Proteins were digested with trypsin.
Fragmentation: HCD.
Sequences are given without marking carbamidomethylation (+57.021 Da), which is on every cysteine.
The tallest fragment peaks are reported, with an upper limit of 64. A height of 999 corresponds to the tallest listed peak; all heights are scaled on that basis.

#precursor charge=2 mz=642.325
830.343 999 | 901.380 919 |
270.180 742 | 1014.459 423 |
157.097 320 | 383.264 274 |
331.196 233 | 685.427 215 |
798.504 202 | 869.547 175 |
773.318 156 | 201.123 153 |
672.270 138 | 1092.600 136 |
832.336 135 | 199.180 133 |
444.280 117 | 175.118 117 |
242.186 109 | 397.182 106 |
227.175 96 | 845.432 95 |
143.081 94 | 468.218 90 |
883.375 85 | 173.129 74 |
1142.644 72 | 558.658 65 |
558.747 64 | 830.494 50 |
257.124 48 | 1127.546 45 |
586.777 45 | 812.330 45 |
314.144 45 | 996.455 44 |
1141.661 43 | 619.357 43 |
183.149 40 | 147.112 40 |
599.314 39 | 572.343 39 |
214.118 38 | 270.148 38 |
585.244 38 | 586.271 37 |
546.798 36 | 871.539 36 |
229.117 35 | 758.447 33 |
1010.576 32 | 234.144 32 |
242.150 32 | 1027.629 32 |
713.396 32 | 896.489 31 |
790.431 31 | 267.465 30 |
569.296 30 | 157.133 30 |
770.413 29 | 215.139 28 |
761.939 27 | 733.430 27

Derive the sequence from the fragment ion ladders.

For precursor m/z 642.325 and charge 2+: neutral mass 1282.635 Da.

y series, C-terminal residue first, counted from water plus a proton (19.018):
y1 175.118: +156.100 = R
y 585.244: +410.126 = an unread stretch
y 672.270: +87.026 = S
y 773.318: +101.048 = T
y 830.343: +57.025 = G
y 901.380: +71.037 = A
y 1014.459: +113.079 = L/I
y 1127.546: +113.087 = L/I
What is left from the last y ion to MH+: 156.10 = maybe R, or G + V; order not shown

Stepping through the b ions from the N-terminus, beginning from a proton (1.007):
b 157.097: +156.090 = maybe R, or G + V; order not shown
b 270.180: +113.083 = L/I
b 383.264: +113.084 = L/I

Partial sequence: <gap 156.090>LLAGTS<gap 410.126>R. Read L as L or I.

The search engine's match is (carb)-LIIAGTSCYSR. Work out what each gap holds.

156.090 = (carb)-L (calculated 156.090)
410.126 = C(cam)YS (calculated 410.126)
The whole peptide comes to 1282.634 Da, against 1282.635 measured.

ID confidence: 99%
Marked peaks:
175.118: y1
585.244: y4
672.270: y5
773.318: y6
830.343: y7
901.380: y8
1014.459: y9
1127.546: y10
157.097: b1
270.180: b2
383.264: b3
812.330: y7-H2O
883.375: y8-H2O
996.455: y9-H2O
242.186: a2
199.180: int(II-CO)
227.175: int(II)
242.150: int(IAG)